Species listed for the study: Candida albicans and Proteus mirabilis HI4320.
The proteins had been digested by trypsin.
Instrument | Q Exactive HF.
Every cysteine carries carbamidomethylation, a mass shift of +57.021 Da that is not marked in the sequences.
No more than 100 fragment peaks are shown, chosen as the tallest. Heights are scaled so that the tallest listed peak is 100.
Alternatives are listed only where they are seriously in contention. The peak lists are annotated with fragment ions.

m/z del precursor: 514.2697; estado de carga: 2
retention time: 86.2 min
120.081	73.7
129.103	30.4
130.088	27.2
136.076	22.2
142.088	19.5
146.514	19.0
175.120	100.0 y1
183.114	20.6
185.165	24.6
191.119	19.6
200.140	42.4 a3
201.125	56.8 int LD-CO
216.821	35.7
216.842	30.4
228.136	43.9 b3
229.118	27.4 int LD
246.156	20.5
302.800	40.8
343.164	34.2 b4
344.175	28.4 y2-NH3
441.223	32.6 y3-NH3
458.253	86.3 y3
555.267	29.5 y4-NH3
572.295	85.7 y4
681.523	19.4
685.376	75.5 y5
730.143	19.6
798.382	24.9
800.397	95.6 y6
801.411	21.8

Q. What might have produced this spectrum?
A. GGLDINPWR
ID confidence: confident

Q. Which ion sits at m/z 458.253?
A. m/z: 458.253 | Ion: y3 | Description: the last 3 residues (PWR), charge 1+

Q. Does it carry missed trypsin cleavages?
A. No.